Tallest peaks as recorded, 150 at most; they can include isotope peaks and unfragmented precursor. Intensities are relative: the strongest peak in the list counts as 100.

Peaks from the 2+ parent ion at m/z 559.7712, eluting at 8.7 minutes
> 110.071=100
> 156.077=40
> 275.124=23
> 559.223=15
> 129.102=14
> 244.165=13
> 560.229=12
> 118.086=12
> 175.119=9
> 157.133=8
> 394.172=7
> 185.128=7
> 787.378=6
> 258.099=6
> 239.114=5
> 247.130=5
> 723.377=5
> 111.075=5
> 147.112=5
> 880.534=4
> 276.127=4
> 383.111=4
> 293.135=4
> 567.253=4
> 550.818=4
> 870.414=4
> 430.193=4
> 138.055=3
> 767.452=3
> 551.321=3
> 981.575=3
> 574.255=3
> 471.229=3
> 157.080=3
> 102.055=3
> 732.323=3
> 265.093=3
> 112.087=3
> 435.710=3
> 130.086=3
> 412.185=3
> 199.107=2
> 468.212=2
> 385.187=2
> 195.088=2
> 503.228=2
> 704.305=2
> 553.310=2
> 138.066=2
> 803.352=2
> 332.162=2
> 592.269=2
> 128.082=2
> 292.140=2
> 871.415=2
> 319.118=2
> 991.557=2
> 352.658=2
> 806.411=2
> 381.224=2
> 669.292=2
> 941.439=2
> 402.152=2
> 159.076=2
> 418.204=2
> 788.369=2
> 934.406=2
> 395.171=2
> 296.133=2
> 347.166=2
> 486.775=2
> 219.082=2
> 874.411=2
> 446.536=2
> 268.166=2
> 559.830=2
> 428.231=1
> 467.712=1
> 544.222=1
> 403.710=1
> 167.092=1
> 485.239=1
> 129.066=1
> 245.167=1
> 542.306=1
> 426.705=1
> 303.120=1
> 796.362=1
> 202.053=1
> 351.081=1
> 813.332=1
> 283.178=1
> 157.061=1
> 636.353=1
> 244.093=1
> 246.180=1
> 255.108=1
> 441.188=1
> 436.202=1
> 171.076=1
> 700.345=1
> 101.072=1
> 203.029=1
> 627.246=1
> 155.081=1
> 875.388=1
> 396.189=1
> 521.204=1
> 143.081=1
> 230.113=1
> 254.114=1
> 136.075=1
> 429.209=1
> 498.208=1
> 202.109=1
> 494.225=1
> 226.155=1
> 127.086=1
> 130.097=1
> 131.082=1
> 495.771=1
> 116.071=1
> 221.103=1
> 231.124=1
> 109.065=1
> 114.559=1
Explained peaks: y1 (147.112) | y2 (244.165) | y3 (381.224) | y5 (553.310) | y6 (700.345) | y7 (787.378) | y8 (934.406) | y8^2+ (467.712) | y9^2+ (503.228) | b2 (185.128) | b3 (332.162) | b8 (875.388) | y1-H2O (129.102) | y1-NH3 (130.086) | y2-H2O (226.155) | y7-CH4SO (723.377) | y7-H2O^2+ (385.187) | y8-CH4SO (870.414) | y8-CH4SO^2+ (435.710) | y9-CH4SO^2+ (471.229) | y9-H2O^2+ (494.225) | b3-CH4SO (268.166) | a2 (157.133) | imm H (110.071) | imm H M+1 (111.075) | y2 M+1 (245.167) | y8-CH4SO M+1 (871.415)
Match: LAM[Oxidation]SM[Oxidation]TAHPK, very high, 99%
Formula: C46H79N13O15S2
Precursor mass error: +1.6 ppm
Matched intensity: 40%
Bond coverage: 8 of 9
Precursor neutral mass: 1117.528 Da
Order taken from the database: T6-A7

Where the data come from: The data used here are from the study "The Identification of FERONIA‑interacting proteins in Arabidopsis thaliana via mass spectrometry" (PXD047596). Species sampled: Arabidopsis thaliana. The study aims to identify proteins that interact with the receptor-like kinase FERONIA in Arabidopsis thaliana. Proteins were immunoprecipitated from FER-GFP transgenic plants and compared with a GFP control pull-down by mass spectrometry. Enzyme used for proteolysis: trypsin. Acquisition: HCD on Q Exactive HF-X.